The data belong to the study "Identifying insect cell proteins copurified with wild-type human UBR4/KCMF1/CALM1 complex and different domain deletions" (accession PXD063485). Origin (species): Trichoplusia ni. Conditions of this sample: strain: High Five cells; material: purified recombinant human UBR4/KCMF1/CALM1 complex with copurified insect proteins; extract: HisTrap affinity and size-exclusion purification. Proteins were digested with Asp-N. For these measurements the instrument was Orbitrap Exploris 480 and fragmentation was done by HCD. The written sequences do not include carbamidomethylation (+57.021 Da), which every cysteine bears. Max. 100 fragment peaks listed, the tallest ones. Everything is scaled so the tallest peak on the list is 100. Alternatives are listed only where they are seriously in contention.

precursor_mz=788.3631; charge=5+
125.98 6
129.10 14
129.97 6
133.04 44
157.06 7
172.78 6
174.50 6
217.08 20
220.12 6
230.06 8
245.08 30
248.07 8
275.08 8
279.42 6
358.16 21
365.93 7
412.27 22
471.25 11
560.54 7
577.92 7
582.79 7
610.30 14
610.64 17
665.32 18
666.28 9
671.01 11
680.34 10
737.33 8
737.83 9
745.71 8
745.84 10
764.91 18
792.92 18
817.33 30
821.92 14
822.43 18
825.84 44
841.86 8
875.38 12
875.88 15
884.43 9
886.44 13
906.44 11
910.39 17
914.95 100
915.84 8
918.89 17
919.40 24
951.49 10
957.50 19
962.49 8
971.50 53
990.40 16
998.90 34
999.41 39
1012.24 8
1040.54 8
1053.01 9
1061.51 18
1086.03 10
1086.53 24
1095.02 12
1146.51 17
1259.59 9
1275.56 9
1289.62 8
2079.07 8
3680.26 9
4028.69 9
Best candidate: DEIIVHEKAWHGLNEGICSVCNTEFDNENDHKK, probability 99%
Mods: only the fixed ones | Cleavages seen: 16 of 32 | From protein: Uncharacterized protein LOC113494730 (LOC113494730, A0A7E5VL01) | Residues: 110-142 | Taxon: Trichoplusia ni | Measured neutral mass: 3936.779 Da | Order taken from the database: D1-E2, V5-L13, N22-T23, F25-D26, N27-D30, H31-K33
Fragment annotation: 129.10: y1-H2O, 133.04: C(cam) immonium, 217.08: a2, 230.06: internal CS-H2O, 245.08: b2, 248.07: internal CS, 275.08: internal CN, 358.16: b3, 412.27: y3, 471.25: b4, 610.30: b16+++, 610.64: b16+++ 13C, 666.28: y16+++, 737.33: y12-NH3++, 737.83: y12-NH3++ 13C, 745.84: y12++, 764.91: b13++, 817.33: y13-NH3++, 821.92: b14++, 822.43: b14++ 13C, 825.84: y13++, 875.38: y14++, 875.88: y14++ 13C, 884.43: y7, 886.44: b15++, 906.44: b16-NH3++, 910.39: y15-NH3++, 914.95: b16++, 918.89: y15++, 919.40: y15++ 13C, 962.49: b17-H2O++, 971.50: b17++, 990.40: y16-NH3++, 998.90: y16++, 1086.03: b19-H2O++, 1086.53: b19-NH3++, 1095.02: b19++, 1146.51: y9, 1275.56: y10